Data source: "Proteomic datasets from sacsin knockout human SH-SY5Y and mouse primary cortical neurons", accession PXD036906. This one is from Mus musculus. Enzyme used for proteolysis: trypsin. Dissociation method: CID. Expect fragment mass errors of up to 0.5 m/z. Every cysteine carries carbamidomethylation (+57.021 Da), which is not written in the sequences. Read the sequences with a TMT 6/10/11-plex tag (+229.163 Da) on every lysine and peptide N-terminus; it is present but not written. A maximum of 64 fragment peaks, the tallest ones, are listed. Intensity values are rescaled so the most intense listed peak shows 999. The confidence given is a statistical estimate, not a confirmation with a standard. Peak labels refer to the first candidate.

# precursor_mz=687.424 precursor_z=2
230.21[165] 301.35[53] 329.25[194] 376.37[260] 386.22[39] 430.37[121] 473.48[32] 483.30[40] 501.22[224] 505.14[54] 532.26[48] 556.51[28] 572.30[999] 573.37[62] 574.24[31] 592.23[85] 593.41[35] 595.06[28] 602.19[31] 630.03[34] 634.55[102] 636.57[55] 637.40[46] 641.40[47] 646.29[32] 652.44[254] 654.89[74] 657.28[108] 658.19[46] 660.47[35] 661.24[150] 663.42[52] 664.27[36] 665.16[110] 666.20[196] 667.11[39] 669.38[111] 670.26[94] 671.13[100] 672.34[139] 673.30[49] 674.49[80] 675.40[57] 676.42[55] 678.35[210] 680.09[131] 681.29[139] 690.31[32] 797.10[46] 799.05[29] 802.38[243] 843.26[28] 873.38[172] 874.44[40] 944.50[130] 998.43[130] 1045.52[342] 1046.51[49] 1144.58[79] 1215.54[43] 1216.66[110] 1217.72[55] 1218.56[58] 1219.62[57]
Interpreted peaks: 301.35 [a1] | 329.25 [b1] | 376.37 [y1] | 430.37 [b2] | 483.30 [b3-H2O] | 501.22 [b3] | 505.14 [y2] | 572.30 [b4] | 573.37 [b4 isotope] | 592.23 [y3] | 593.41 [y3 isotope] | 672.34 [y4-NH3] | 673.30 [y4-NH3 isotope] | 678.35 [precursor-H2O^2+] | 802.38 [y5] | 873.38 [y6] | 874.44 [y6 isotope] | 944.50 [y7] | 998.43 [b8] | 1045.52 [y8] | 1046.51 [y8 isotope]
ID: VTAALPSEK [0.99]
Modified residues: only the fixed ones
Elemental formula: C56[13C]8H110N12[15N]2O18
Bond coverage: 7 of 8
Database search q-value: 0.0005
Source protein: Death-inducer obliterator 1 (Dido1, Q8C9B9)
Species: Mus musculus
Measured neutral mass: 1372.833 Da